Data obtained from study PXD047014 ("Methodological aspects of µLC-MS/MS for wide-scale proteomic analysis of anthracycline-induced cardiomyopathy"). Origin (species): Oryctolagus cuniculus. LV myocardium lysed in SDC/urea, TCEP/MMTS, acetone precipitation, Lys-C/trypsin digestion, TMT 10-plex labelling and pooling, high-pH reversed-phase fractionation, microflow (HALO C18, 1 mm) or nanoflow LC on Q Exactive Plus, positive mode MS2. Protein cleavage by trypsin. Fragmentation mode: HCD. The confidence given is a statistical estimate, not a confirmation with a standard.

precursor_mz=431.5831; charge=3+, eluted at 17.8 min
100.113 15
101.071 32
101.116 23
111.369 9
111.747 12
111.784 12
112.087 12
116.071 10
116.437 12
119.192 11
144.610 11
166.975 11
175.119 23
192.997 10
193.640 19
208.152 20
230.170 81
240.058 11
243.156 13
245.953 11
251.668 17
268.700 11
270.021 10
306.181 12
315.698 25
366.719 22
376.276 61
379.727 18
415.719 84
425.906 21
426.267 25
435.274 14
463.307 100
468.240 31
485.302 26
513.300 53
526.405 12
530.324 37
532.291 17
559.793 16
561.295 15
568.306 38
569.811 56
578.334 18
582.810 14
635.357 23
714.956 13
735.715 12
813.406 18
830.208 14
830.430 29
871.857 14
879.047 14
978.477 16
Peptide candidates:
1. [+229.1629]-RGSQGDSK[+229.1629]: almost certain
Bond coverage: 6 of 7
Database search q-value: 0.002
From protein: PDZ and LIM domain 5 (PDLIM5, A0A5F9CH65)
Organism: Oryctolagus cuniculus
Precursor neutral mass: 1291.727 Da
Labelled peaks: y1 +K[+229.1629] at 376.276, y2 +S at 463.307, y3 +D at 578.334, y4 +G at 635.357, b1++ +[+229.1629]-R at 193.640, b3 +GS at 530.324, b6 +QGD at 830.430, b6++ at 415.719, b2-NH3 at 426.267, b3-NH3 at 513.300, b6-NH3 at 813.406, precursor-NH3+++ at 425.906, Q immonium at 101.071, R-NH3 immonium at 112.087, tag ion at 230.170